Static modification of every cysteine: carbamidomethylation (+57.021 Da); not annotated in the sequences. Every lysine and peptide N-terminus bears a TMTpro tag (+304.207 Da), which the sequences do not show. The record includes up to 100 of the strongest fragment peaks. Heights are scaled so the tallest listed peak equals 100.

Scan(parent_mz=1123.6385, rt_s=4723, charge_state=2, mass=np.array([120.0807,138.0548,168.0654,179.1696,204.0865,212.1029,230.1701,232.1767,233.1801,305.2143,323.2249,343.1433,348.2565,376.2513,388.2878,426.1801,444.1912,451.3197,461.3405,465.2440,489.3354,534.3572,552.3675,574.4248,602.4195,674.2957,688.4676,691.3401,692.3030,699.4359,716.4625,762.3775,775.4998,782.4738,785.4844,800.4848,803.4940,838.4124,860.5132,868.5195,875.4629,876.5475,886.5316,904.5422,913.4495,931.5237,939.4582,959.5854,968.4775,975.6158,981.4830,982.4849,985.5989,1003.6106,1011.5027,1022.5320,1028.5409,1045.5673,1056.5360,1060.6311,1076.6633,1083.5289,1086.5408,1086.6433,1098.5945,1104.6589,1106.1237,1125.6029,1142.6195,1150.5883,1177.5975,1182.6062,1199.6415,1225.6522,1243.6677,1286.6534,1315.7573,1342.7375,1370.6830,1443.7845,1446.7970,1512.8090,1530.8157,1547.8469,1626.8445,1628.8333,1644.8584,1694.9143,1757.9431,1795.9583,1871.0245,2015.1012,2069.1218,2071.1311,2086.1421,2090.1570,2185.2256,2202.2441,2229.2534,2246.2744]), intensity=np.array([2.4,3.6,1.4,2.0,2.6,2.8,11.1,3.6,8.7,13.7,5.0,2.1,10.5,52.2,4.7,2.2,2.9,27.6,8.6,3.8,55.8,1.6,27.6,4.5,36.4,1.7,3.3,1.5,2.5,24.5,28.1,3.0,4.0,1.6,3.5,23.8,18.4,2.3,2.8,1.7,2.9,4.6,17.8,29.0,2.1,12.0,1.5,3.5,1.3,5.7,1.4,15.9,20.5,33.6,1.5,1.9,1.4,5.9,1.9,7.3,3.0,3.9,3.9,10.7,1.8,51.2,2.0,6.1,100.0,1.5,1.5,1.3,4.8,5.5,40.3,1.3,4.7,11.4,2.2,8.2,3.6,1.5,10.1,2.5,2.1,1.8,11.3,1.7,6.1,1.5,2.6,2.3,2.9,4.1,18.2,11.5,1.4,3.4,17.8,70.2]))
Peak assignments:
  451.3197 y1
  552.3675 y2
  699.4359 y3
  800.4848 y4
  931.5237 y5
  1045.5673 y6
  1142.6195 y7
  1243.6677 y8
  1342.7375 y9
  1443.7845 y10
  1530.8157 y11
  1644.8584 y12
  1757.9431 y13
  1871.0245 y14
  376.2513 b1
  489.3354 b2
  602.4195 b3
  716.4625 b4
  803.4940 b5
  904.5422 b6
  1003.6106 b7
  1104.6589 b8
  1315.7573 b10
  1446.7970 b11
  1547.8469 b12
  1694.9143 b13
  1795.9583 b14
  534.3572 y2-H2O
  782.4738 y4-H2O
  1028.5409 y6-NH3
  1125.6029 y7-NH3
  1225.6522 y8-H2O
  1512.8090 y11-H2O
  1626.8445 y12-H2O
  785.4844 b5-H2O
  886.5316 b6-H2O
  985.5989 b7-H2O
  1086.6433 b8-H2O
  348.2565 a1
  461.3405 a2
  574.4248 a3
  688.4676 a4
  775.4998 a5
  876.5475 a6
  975.6158 a7
  1076.6633 a8
  2246.2744 prec
  212.1029 PN internal
  343.1433 PNM internal
  444.1912 TPNM internal
  692.3030 PNMTFT internal
  120.0807 immonium F
  305.2143 cleaved tag
Top hit: AIINSTVTPNMTFTK
Estimated probability: 0.99
PTMs: only the fixed ones
Precursor error: -0.6 ppm
Share of listed intensity explained: 82%
Bond coverage: 14 of 14
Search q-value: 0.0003
From protein: Homer protein homolog 3 (Homer3, Q9Z2X5)
Residues: 58-72
Order not shown by the fragments: none

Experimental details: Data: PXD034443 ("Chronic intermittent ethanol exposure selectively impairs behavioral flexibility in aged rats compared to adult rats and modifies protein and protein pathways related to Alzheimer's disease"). Taxonomy: Rattus norvegicus. Recorded for this sample: material: hippocampus; time: aged (70 weeks old at start); tmt mix: ethanol gavage and water gavage rats; fraction: 18. Enzyme: trypsin. Spectrometer: Q Exactive HF.